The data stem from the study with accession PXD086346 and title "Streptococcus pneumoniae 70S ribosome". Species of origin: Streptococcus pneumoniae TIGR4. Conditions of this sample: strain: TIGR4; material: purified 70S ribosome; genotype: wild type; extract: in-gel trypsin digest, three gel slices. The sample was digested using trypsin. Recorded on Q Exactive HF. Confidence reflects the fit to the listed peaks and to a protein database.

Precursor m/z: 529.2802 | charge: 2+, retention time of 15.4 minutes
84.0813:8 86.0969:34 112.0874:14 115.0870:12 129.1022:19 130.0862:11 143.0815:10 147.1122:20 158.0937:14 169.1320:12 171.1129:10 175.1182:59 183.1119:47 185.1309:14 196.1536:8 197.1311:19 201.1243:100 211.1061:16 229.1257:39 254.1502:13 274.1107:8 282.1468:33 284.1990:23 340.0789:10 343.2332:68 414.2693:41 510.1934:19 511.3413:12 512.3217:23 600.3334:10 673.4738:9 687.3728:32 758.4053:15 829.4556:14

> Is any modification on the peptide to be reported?
No, there is none to report.

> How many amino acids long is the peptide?
The peptide has 11 residues.

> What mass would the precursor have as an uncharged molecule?
1056.546 Da, from (m/z − 1.00728) × 2.

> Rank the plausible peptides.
{"EVAASADAPVK": 0.99}

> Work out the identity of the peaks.
84.08 is imm K-NH3; 115.09 is AA-CO internal; 129.10 is y1-H2O; 130.09 is y1-NH3; 143.08 is AA internal; 147.11 is y1; 171.11 is VA internal; 201.12 is a2; 211.11 is b2-H2O; 282.15 is b3-H2O; 343.23 is y3; 414.27 is y4; 600.33 is y6; 687.37 is y7; 758.41 is y8